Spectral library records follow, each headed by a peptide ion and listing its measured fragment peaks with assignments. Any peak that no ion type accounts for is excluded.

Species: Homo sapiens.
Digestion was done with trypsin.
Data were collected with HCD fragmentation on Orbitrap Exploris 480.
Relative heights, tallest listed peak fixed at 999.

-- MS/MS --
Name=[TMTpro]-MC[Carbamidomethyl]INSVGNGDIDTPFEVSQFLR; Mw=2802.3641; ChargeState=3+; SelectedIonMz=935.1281
# m/z;norm. int.;ion
120.081;999;immonium F
175.119;498;y1
305.214;310;whole tag
1122.595;240;y9
596.285;175;b2
436.255;125;b1
1338.674;123;y11
709.367;119;b3
910.442;108;b5
650.363;105;y5
749.431;90;y6
823.414;89;b4
878.468;83;y7
Est. probability: 0.99

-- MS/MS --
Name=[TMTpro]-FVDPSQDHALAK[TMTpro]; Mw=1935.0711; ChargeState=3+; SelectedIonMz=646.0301
# m/z;norm. int.;ion
110.071;999;immonium H
666.378;990;b3
522.357;385;y2
451.320;382;y1
635.441;332;y3
1093.549;280;b7
706.478;244;y4
452.283;230;b1
305.215;172;whole tag
551.351;164;b2
428.178;131;DPSQ internal
636.274;124;PSQDHA internal
565.237;107;PSQDH internal
209.103;105;HA internal
225.098;97;DH-28 internal
615.806;88;b8(2+)
253.093;76;DH internal
850.464;73;b5
424.288;72;a1
635.857;67;y9(2+)
324.130;59;DHA internal
843.537;57;y5
181.108;57;HA-28 internal
978.523;47;b6
832.451;44;b5-18
651.326;39;b9(2+)
120.081;37;immonium F
185.092;36;PS internal
295.140;33;PSQ-18 internal
331.125;31;SQD internal
422.272;31;y5(2+)
958.564;27;y6
313.151;26;PSQ internal
1270.708;25;y9
Est. probability: 0.99

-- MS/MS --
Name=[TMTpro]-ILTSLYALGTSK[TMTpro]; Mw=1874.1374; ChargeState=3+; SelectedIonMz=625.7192
# m/z;norm. int.;ion
136.076;999;immonium Y
451.319;279;y1
832.545;264;b5
719.462;196;b4
701.450;158;b4-18
696.421;128;y4
418.298;127;b1
305.214;100;whole tag
678.410;93;y4-18
538.351;76;y2
814.535;67;b5-18
720.417;56;y11-18(2+)
339.708;51;y4-18(2+)
632.430;49;b3
639.399;49;y3
531.381;48;b2
614.420;41;b3-18
995.610;37;b6
804.552;28;a5
159.076;27;GT internal
207.113;24;YA-28 internal
1066.645;22;b7
235.108;21;YA internal
809.503;20;y5
Est. probability: 0.99